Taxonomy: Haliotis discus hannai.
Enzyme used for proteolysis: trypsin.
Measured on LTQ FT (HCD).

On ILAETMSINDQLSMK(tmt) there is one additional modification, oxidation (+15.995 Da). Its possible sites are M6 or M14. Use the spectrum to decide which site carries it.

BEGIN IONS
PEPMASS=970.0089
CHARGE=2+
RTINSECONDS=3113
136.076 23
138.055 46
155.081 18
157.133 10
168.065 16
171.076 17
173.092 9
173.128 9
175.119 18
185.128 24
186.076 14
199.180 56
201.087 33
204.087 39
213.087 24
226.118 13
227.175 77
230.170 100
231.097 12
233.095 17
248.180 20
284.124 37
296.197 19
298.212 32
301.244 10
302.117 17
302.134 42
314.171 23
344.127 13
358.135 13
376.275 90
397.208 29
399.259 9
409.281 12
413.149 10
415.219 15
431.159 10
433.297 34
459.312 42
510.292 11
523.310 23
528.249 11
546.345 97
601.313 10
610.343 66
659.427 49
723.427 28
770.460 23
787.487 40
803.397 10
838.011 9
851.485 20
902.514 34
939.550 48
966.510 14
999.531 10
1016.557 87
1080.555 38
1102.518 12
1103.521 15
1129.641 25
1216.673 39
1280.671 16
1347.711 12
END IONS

The assignment to M14 agrees with y3 at 610.343, y4 at 723.427 and y7 at 1080.555, while the assignment to M6 does not. Assigned site M14: ILAETMSINDQLSM(ox)K(tmt).

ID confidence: 99%
Fragment ions: 199.18 a2, 227.18 b2, 230.17 intact tag, 284.12 internal AET-H2O, 298.21 b3, 302.13 internal AET, 314.17 internal LAE, 358.14 internal NDQ, 376.28 y1, 415.22 internal LAET, 459.31 y2-CH4SO, 510.29 b5-H2O, 523.31 y2, 546.35 y3-CH4SO, 610.34 y3, 659.43 y4-CH4SO, 723.43 y4, 787.49 y5-CH4SO, 851.49 y5, 902.51 y6-CH4SO, 966.51 y6, 1016.56 y7-CH4SO, 1080.56 y7, 1129.64 y8-CH4SO, 1216.67 y9-CH4SO, 1280.67 y9, 1347.71 y10-CH4SO